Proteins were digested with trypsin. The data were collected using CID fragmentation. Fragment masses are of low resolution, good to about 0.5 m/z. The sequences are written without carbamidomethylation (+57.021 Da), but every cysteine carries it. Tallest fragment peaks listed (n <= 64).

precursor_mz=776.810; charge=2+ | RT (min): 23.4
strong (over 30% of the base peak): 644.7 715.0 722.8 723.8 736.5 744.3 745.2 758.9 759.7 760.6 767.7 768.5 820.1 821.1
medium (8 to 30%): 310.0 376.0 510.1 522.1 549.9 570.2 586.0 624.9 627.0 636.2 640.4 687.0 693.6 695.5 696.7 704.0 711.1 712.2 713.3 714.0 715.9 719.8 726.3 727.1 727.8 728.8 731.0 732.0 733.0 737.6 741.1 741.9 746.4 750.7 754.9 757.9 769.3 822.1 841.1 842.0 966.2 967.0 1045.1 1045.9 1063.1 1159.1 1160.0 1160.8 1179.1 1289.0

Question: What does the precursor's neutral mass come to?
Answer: 1551.605 Da, the result of (m/z minus 1.00728) times 2.

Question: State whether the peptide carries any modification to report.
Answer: Yes, this peptide carries oxidation on M6.

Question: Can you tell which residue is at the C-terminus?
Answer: It is lysine (K).

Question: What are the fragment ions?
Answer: y2 310.0, y4 510.1, y11^2 644.7, y12^2 695.5, b6 712.2, b3-H2O 376.0, parent-H2O^2 767.7, b6 13C 713.3

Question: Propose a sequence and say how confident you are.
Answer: YTENGM[Oxidation]SEDEAYK, 0.99

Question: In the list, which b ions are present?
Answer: b6.

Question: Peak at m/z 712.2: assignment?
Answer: m/z 712.2 is identified as b6, representing the first 6 residues (YTENGM), charge 1+.

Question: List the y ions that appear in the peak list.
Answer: y2, y4, y11 and y12.